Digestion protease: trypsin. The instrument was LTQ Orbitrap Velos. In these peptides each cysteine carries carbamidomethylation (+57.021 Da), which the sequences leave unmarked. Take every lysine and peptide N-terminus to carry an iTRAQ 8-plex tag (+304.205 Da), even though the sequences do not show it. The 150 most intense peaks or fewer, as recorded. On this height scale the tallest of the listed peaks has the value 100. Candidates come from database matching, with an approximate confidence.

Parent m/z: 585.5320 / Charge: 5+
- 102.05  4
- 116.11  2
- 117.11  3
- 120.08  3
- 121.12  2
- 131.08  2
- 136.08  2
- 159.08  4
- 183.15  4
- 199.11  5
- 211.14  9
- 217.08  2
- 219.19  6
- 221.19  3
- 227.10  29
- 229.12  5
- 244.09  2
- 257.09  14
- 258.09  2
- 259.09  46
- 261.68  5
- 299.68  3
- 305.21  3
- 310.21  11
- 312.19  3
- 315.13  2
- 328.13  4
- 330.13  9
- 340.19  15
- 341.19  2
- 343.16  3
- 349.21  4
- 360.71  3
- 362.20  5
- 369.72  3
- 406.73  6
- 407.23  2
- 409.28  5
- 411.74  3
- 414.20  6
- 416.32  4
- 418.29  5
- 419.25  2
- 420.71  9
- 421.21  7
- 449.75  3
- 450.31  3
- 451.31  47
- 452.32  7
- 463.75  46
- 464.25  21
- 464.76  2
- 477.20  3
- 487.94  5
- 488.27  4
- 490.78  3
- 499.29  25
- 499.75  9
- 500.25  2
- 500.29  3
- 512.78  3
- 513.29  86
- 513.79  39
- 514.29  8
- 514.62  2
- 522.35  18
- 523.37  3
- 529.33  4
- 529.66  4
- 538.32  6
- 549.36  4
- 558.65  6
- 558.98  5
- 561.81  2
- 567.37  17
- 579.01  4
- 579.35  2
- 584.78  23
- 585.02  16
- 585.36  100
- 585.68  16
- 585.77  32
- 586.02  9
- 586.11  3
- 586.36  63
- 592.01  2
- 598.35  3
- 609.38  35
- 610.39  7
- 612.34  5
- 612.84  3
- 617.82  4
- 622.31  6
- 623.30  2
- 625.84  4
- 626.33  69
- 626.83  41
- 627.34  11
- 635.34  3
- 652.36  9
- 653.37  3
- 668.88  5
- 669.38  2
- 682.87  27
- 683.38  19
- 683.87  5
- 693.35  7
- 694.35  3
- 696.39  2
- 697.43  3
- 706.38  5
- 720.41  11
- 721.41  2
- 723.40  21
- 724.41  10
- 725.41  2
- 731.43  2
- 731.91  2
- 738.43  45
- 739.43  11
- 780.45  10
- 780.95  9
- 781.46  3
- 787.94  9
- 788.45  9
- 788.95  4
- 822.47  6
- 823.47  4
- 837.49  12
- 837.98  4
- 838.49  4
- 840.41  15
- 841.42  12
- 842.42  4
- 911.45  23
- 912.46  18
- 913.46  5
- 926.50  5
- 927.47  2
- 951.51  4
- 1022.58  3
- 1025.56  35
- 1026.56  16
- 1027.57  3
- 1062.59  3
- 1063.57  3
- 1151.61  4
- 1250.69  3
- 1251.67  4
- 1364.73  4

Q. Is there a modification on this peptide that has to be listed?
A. No modification to report.

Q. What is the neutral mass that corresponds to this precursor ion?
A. 2922.624 Da, the result of (m/z minus 1.00728) times 5.

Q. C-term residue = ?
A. Lysine, symbol K.

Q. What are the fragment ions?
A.
| m/z | ion |
|---|---|
| 451.31 | y1 +K |
| 522.35 | y2 +A |
| 261.68 | y2(2+) |
| 609.38 | y3 +S |
| 738.43 | y4 +E |
| 369.72 | y4(2+) |
| 837.49 | y5 +V |
| 419.25 | y5(2+) |
| 1022.58 | y7 +NA |
| 1151.61 | y8 +E |
| 1250.69 | y9 +V |
| 625.84 | y9(2+) |
| 780.45 | y12(2+) +PLV |
| 499.29 | b2 +GH |
| 598.35 | b3 +V |
| 299.68 | b3(2+) |
| 697.43 | b4 +V |
| 349.21 | b4(2+) |
| 406.73 | b5(2+) +D |
| 926.50 | b6 +N |
| 463.75 | b6(2+) |
| 1025.56 | b7 +V |
| 513.29 | b7(2+) |
| 561.81 | b8(2+) +P |
| 1251.67 | b9 +E |
| 626.33 | b9(2+) |
| 1364.73 | b10 +I |
| 682.87 | b10(2+) |
| 787.94 | b12(2+) +PL |
| 720.41 | y4-H2O |
| 360.71 | y4-H2O(2+) |
| 723.40 | y11-NH3(2+) |
| 617.82 | b9-NH3(2+) |
| 131.08 | internal SA-CO |
| 159.08 | internal SA |
| 183.15 | internal IP-CO |
| 199.11 | internal PE-CO |
| 211.14 | internal IP |
| 227.10 | internal PE |
| 229.12 | internal VE |
| 244.09 | internal EN |
| 310.21 | internal PLV |
| 315.13 | internal ENA |
| 340.19 | internal PEI |
| 343.16 | internal VEN |
| 409.28 | internal PLVV |
| 414.20 | internal VENA |
| 538.32 | internal PLVVE |
| 652.36 | internal PLVVEN |
| 102.05 | immonium E |
| 305.21 | tag ion |
| 116.11 | tag reporter |
| 117.11 | tag reporter |
| 121.12 | tag reporter |
| 341.19 | internal PEI isotope |
| 407.23 | b5(2+) isotope |
| 452.32 | y1 isotope |
| 464.25 | b6(2+) isotope |
| 500.29 | b2 isotope |
| 513.79 | b7(2+) isotope |
| 514.29 | b7(2+) 2nd isotope |
| 610.39 | y3 isotope |
| 626.83 | b9(2+) isotope |
| 627.34 | b9(2+) 2nd isotope |
| 683.38 | b10(2+) isotope |
| 721.41 | y4-H2O isotope |
| 739.43 | y4 isotope |
| 780.95 | y12(2+) isotope |
| 781.46 | y12(2+) 2nd isotope |
| 788.45 | b12(2+) isotope |
| 788.95 | b12(2+) 2nd isotope |
| 838.49 | y5 isotope |
| 1026.56 | b7 isotope |

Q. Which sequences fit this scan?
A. GHVVDNVPEIPLVVENAVESAK
Confidence in the match: near certain, 99%